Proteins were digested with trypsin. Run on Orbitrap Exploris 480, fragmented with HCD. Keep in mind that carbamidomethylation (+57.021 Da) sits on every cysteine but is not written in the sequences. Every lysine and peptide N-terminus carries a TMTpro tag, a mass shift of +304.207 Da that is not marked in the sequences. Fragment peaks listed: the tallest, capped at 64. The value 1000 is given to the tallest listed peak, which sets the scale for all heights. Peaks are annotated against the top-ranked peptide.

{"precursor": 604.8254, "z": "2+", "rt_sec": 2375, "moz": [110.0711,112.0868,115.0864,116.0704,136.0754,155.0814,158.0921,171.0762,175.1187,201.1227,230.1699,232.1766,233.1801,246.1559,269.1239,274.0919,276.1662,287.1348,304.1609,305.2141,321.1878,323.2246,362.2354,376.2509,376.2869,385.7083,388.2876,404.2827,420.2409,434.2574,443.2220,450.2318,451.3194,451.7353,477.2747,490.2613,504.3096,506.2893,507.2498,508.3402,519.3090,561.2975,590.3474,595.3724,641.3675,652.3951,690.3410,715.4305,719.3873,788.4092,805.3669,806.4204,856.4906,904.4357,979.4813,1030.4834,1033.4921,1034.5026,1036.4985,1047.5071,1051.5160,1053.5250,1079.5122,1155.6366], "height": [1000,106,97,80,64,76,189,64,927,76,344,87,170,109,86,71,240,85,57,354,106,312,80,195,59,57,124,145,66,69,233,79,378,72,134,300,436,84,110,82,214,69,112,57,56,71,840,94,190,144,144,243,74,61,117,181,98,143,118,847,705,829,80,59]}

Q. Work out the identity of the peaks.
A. y1 175.1187 | y2 304.1609 | y4 490.2613 | y6 690.3410 | y7 805.3669 | b1 404.2827 | b2 519.3090 | b3 590.3474 | b4 719.3873 | b5 806.4204 | y1-17 158.0921 | y2-17 287.1348 | b5-18 788.4092 | a1 376.2869 | imm(R-17) 112.0868 | whole tag 305.2141

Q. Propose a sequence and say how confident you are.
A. VN(deam)AESVER
How sure: 99%

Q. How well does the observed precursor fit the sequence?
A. The error is -0.6 ppm, given a calculated m/z of 604.8257.

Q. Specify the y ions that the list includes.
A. y1, y2, y4, y6 and y7.

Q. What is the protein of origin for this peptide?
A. Tumor necrosis factor receptor superfamily member 11B (TNFRSF11B, O00300), residues 232 to 239.